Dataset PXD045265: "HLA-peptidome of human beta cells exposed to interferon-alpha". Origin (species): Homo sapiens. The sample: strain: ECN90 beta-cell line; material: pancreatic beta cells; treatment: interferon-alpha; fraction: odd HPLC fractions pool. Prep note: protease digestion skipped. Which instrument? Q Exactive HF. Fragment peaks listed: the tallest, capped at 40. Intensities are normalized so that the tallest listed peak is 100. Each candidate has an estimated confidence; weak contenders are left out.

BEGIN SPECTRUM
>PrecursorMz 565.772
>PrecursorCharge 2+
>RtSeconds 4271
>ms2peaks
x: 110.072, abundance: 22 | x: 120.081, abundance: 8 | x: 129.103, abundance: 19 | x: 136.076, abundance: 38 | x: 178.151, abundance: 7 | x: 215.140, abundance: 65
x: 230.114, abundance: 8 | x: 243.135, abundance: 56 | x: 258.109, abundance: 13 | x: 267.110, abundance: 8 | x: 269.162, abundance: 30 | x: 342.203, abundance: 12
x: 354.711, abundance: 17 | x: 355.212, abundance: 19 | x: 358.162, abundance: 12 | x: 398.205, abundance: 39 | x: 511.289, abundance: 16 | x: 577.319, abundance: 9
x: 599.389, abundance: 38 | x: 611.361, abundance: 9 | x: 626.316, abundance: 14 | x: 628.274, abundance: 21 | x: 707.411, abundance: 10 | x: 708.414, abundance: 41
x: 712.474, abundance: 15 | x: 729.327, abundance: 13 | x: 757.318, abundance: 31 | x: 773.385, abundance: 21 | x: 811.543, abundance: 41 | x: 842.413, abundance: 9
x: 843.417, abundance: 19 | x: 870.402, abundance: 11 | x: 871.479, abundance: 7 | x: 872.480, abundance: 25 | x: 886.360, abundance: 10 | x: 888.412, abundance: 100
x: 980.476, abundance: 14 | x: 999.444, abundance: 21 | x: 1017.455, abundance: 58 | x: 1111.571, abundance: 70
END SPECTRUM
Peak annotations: 398.205 is y3 +HEL; 511.289 is y4 +I; 626.316 is y5 +D; 773.385 is y6 +F; 888.412 is y7 +D; 1017.455 is y8 +E; 243.135 is b2 +LE; 358.162 is b3 +D; 870.402 is b7; 999.444 is b8 +E; 215.140 is a2; 267.110 is internal HE; 110.072 is imm(H); 120.081 is imm(F)
Candidates, best first:
* LEDFDIHEL: 99%
Molecular formula: C51H75N11O18
Calculated monoisotopic mass: 1129.5292 Da
Explained intensity: 45%
Bonds covered: 8 of 8
Source protein: E3 ubiquitin-protein ligase MARCHF7 (MARCHF7, Q9H992)
Species: Homo sapiens
Order not shown by the fragments: none